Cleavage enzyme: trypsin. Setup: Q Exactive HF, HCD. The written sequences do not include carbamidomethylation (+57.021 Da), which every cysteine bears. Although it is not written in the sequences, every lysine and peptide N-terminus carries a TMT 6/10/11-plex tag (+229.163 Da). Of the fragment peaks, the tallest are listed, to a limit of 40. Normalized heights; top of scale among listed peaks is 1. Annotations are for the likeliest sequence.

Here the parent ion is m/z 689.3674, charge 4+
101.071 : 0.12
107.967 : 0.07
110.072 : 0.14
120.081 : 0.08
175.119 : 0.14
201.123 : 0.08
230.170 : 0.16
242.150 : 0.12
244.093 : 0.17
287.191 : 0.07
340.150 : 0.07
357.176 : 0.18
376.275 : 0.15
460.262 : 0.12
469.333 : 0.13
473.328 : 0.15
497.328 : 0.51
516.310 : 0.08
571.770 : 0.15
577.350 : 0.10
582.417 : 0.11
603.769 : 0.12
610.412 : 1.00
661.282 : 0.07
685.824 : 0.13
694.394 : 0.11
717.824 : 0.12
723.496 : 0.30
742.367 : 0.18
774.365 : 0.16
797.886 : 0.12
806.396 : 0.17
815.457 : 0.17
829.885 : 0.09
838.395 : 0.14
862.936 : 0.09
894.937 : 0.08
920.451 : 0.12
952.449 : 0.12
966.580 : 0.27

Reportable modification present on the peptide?
Yes, the peptide carries oxidation on M14.

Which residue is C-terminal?
Arginine, i.e. R.

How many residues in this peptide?
It contains 21 residues.

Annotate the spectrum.
y1 175.119 | y3 460.262 | y9^2 603.769 | y10^2 661.282 | y11^2 717.824 | y12^2 774.365 | y13^2 838.395 | y14^2 894.937 | y15^2 952.449 | b1 287.191 | b3 497.328 | b4 610.412 | b5 723.496 | b7 966.580 | y9-CH4SO^2 571.770 | y11-CH4SO^2 685.824 | y12-CH4SO^2 742.367 | y13-CH4SO^2 806.396 | y13-NH3^2 829.885 | y14-CH4SO^2 862.936 | y15-CH4SO^2 920.451 | a3 469.333 | a4 582.417 | int LQ 242.150 | int QD 244.093 | int LQD 357.176 | immonium Q 101.071 | immonium H 110.072 | immonium F 120.081 | intact tag 230.170

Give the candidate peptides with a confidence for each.
GPILLQDIQLLDEM[+15.9949]AHFDRER
Certainty: very strong

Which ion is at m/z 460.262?
Identity of m/z 460.262: y3 - the last 3 residues (RER), charge 1+.